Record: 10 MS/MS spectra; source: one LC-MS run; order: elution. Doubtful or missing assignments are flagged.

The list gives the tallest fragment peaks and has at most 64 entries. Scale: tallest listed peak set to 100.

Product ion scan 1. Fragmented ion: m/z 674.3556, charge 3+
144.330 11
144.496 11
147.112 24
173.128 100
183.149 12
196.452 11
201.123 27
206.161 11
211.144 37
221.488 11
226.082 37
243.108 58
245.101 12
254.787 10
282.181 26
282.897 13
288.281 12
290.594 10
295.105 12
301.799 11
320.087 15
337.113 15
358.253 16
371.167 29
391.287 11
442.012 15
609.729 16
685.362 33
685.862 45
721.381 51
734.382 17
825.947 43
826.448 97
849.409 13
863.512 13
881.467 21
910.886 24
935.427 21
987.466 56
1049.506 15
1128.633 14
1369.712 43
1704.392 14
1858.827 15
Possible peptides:
#1 NQQPLAPQTVRPASANNSK | tentative
Peak labels: 147.112 y(1) | 1369.712 y(13) | 685.362 y(13)²⁺ | 825.947 y(16)²⁺ | 243.108 b(2) | 371.167 b(3) | 881.467 y(17)-NH3²⁺ | 226.082 b(2)-NH3 | 282.181 int. PLA | 685.862 y(13)²⁺+i

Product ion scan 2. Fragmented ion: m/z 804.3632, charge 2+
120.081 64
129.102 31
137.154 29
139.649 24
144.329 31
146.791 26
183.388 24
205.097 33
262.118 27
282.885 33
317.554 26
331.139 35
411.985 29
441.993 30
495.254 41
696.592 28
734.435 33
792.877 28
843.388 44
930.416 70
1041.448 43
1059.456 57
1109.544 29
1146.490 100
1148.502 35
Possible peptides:
#1 FGGSLSESSSSSSGGFK | good
Modified residues: none
Explained intensity: 57%
Protein match: Nuclear pore complex protein Nup153 (ptdss1b, A0A671U210)
Organism: Sparus aurata
Order not shown by the fragments: F1-G2, S4-L5, S13-K17
Peak labels: 495.254 y(5) | 843.388 y(9) | 930.416 y(10) | 1059.456 y(11) | 1146.490 y(12) | 205.097 b(2) | 262.118 b(3) | 129.102 y(1)-H2O | 1041.448 y(11)-H2O | 331.139 b(4)-H2O | 120.081 immonium F

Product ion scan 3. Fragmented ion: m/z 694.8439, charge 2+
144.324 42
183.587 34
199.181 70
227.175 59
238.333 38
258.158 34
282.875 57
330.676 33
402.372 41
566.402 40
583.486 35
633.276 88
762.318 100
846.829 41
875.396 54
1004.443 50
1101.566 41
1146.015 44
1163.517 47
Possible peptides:
#1 LLSAELESPNC[Carbamidomethyl]R | good
Modified residues: carbamidomethylation on C11
Explained intensity: 44%
Order not shown by the fragments: S3-A4, S8-R12
Peak labels: 633.276 y(5) | 762.318 y(6) | 875.396 y(7) | 1004.443 y(8) | 227.175 b(2) | 199.181 a(2)

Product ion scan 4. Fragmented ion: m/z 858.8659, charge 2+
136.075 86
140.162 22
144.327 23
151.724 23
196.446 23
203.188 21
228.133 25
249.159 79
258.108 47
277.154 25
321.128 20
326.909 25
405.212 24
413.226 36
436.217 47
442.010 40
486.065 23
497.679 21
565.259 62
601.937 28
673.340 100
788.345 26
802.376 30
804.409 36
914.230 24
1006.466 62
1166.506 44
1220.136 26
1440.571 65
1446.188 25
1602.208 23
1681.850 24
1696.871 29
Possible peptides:
#1 YIGGC[Carbamidomethyl]C[Carbamidomethyl]GFEPYHTR | good
Modified residues: carbamidomethylation on C5 and carbamidomethylation on C6
Explained intensity: 45%
Order not shown by the fragments: Y1-I2, G3-C5, G7-F8, P10-Y11, H12-R14
Peak labels: 413.226 y(3) | 673.340 y(5) | 802.376 y(6) | 1006.466 y(8) | 1166.506 y(9) | 1440.571 y(12) | 277.154 b(2) | 249.159 a(2) | 228.133 int. IGG | 136.075 immonium Y

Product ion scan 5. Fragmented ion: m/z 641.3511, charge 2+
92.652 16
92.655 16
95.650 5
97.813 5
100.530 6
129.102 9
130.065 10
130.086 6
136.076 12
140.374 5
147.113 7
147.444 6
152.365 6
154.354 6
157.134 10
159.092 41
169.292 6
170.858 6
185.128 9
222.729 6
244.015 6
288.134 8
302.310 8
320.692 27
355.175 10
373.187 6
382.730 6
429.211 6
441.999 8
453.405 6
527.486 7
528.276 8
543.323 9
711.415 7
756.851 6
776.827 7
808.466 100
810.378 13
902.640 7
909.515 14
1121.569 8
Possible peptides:
#1 VSWTPAPPATVR | good
Modified residues: none
Explained intensity: 47%
Protein match: Neural cell adhesion molecule L1-like protein (LOC115585484, A0A671VY04)
Organism: Sparus aurata
Order not shown by the fragments: V1-W3, P8-R12
Peak labels: 543.323 y(5) | 320.692 y(6)²⁺ | 711.415 y(7) | 808.466 y(8) | 909.515 y(9) | 373.187 b(3) | 355.175 b(3)-H2O | 288.134 int. WT | 159.092 immonium W

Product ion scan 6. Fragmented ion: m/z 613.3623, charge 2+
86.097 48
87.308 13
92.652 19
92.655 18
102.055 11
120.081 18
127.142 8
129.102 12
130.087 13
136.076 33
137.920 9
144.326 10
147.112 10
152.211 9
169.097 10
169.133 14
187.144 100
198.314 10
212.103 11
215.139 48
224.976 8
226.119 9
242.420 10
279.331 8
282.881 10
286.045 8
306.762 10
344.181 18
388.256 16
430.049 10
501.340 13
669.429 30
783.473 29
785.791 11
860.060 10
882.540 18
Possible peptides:
#1 TLEVNPAIQLK | firm
Modified residues: none
Explained intensity: 60%
Protein match: Prostaglandin D2 synthase b, tandem duplicate 1 (ptgdsb.1, A0A671WD66)
Organism: Sparus aurata
Order not shown by the fragments: T1-L2, P6-A7, Q9-L10
Peak labels: 147.112 y(1) | 388.256 y(3) | 501.340 y(4) | 669.429 y(6) | 783.473 y(7) | 882.540 y(8) | 215.139 b(2) | 344.181 b(3) | 129.102 y(1)-H2O | 130.087 y(1)-NH3 | 187.144 a(2) | 169.097 int. PA | 212.103 int. NP | 86.097 immonium L/I | 102.055 immonium E

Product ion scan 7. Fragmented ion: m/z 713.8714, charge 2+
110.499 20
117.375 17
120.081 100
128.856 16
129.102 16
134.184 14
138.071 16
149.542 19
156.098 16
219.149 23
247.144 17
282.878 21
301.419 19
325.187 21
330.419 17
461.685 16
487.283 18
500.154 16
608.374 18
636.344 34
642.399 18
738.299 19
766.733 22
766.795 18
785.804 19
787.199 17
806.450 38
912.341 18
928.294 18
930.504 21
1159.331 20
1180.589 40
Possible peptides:
#1 VFSSAEGLVQSFR | good
Modified residues: none
Explained intensity: 35%
Protein match: Ubiquitin-protein ligase E3A (UBE3A, A0A671UCN4)
Organism: Sparus aurata
Order not shown by the fragments: V1-F2, S3-E6, G7-L8, V9-R13
Peak labels: 636.344 y(5) | 806.450 y(7) | 1180.589 y(11) | 247.144 b(2) | 219.149 a(2) | 120.081 immonium F

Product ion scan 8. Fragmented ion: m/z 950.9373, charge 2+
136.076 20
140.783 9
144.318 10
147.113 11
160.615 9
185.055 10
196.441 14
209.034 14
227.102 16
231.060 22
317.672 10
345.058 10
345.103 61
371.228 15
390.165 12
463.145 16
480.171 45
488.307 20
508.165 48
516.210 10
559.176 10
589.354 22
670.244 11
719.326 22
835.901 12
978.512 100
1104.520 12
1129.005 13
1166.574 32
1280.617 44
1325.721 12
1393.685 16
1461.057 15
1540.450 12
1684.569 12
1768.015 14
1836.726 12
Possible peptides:
#1 DDNYINGMPEYTVEIK | firm
Modified residues: none
Explained intensity: 67%
Protein match: Glycogen debranching enzyme (AGL, A0A671UFB2)
Organism: Sparus aurata
Order not shown by the fragments: G7-M8, P9-Y11, V13-I15
Peak labels: 147.113 y(1) | 488.307 y(4) | 589.354 y(5) | 978.512 y(8) | 1166.574 y(10) | 1280.617 y(11) | 835.901 y(14)²⁺ | 231.060 b(2) | 345.103 b(3) | 508.165 b(4) | 371.228 y(3)-H2O | 480.171 a(4) | 227.102 int. PE | 390.165 int. PEY | 719.326 int. PEYTVE | 136.076 immonium Y

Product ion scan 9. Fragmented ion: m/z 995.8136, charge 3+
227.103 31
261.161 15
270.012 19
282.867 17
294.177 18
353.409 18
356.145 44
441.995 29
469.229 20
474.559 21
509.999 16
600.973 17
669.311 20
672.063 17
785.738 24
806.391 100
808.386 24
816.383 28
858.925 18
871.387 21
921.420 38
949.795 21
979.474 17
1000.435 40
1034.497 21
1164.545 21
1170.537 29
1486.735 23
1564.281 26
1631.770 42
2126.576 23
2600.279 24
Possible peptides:
#1 AGGGQESQGVEVALAPEELELDPMAMTQK | good
Modified residues: none
Explained intensity: 46%
Protein match: Splicing factor 3b, subunit 2 (SF3B2, A0A671VAC5)
Organism: Sparus aurata
Order not shown by the fragments: A1-V10, V12-A13, L14-A15, P16-E20, P23-K29
Peak labels: 806.391 y(7) | 921.420 y(8) | 1034.497 y(9) | 1631.770 y(14) | 816.383 y(14)²⁺ | 871.387 b(10) | 1000.435 b(11) | 1170.537 b(13) | 356.145 int. PEE | 469.229 int. PEEL

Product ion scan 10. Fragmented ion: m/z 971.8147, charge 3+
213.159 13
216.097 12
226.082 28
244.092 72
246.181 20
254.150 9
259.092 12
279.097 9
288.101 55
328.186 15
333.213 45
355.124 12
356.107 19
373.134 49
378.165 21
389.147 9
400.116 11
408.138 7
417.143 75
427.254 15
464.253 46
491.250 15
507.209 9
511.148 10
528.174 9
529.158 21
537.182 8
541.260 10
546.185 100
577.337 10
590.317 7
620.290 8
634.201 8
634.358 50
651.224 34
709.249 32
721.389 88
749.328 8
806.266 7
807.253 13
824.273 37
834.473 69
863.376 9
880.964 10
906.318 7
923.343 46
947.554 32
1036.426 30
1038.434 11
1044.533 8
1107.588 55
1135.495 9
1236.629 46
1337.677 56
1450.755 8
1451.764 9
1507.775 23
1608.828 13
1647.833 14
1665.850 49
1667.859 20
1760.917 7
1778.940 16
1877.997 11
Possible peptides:
#1 [Acetyl]-MNEEYDVIVLGTGLTEC[Carbamidomethyl]ILSGIMSVK | firm
Modified residues: acetylation on the N-terminus and carbamidomethylation on C17
Explained intensity: 90%
Protein match: Rab GDP dissociation inhibitor (GDI2, A0A671WSN2)
Organism: Sparus aurata
Order not shown by the fragments: M1-N2, V25-K26
Peak labels: 246.181 y(2) | 333.213 y(3) | 464.253 y(4) | 577.337 y(5) | 634.358 y(6) | 721.389 y(7) | 834.473 y(8) | 947.554 y(9) | 1107.588 y(10) | 1236.629 y(11) | 1337.677 y(12) | 1450.755 y(13) | 1507.775 y(14) | 1608.828 y(15) | 1665.850 y(16) | 1778.940 y(17) | 1877.997 y(18) | 288.101 b(2) | 417.143 b(3) | 546.185 b(4) | 709.249 b(5) | 824.273 b(6) | 923.343 b(7) | 1036.426 b(8) | 1135.495 b(9) | 1647.833 y(16)-H2O | 1760.917 y(17)-H2O | 880.964 y(17)-H2O²⁺ | 400.116 b(3)-NH3 | 528.174 b(4)-H2O | 529.158 b(4)-NH3 | 806.266 b(6)-H2O | 807.253 b(6)-NH3 | 906.318 b(7)-NH3 | 389.147 a(3) | 213.159 int. VI | 216.097 int. GTG | 226.082 int. NE-H2O | 244.092 int. NE | 259.092 int. EE | 279.097 int. YD | 328.186 int. DVI | 355.124 int. NEE-H2O | 373.134 int. NEE | 378.165 int. YDV | 408.138 int. EYD | 427.254 int. DVIV | 491.250 int. YDVI | 507.209 int. EYDV | 537.182 int. EEYD | 1451.764 y(13)+i

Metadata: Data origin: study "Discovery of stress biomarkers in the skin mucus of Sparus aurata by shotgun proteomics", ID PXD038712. The sample derives from Sparus aurata. Proteolytic enzyme: trypsin. What were the spectra measured on? Q Exactive.